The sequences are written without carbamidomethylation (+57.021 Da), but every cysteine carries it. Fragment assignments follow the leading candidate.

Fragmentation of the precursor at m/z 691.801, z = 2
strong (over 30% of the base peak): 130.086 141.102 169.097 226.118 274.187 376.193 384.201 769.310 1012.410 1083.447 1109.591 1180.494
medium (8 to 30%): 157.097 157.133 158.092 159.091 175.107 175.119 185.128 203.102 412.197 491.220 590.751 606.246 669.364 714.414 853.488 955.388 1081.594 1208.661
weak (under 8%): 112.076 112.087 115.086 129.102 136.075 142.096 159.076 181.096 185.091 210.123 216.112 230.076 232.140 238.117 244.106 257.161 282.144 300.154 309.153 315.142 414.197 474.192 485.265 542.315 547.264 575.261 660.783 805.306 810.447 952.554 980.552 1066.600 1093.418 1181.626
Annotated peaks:
| m/z | ion |
|---|---|
| 175.119 | y1 |
| 232.140 | y2 |
| 376.193 | y4 |
| 491.220 | y5 |
| 606.246 | y6 |
| 769.310 | y7 |
| 955.388 | y8 |
| 1012.410 | y9 |
| 1083.447 | y10 |
| 1180.494 | y11 |
| 590.751 | y11++ |
| 203.102 | b2 |
| 300.154 | b3 |
| 158.092 | y1-NH3 |
| 474.192 | y5-NH3 |
| 185.091 | b2-H2O |
| 282.144 | b3-H2O |
| 175.107 | a2 |
| 141.102 | internal-PA-CO |
| 169.097 | internal-PA |
| 216.112 | internal-GW-CO |
| 226.118 | internal-PAG |
| 244.106 | internal-GW |
| 315.142 | internal-AGW |
| 412.197 | internal-PAGW |
| 575.261 | internal-PAGWY |
| 112.087 | immonium R-NH3 |
| 136.075 | immonium Y |
| 159.091 | immonium W |
Assignment: TTPAGWYDDGSGR (0.99)
Intensity explained: 63% | Bond coverage: 10 of 12 | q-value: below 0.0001 | Neutral mass: 1381.587 Da | Order not shown by the fragments: G10-S11
Further peaks fit a co-eluting peptide: ALDNVRPTLEVR (2+), giving b2 185.128, y2 274.187, b4 414.197, b6 669.364, y6 714.414, b9 980.552, b10 1109.591, b11 1208.661

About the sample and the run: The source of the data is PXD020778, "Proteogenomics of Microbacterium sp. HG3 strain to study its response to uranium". Taxon: Microbacterium sp. Recorded for this sample: strain: HG3. Proteolysis: trypsin. MS/MS acquired on Q Exactive HF.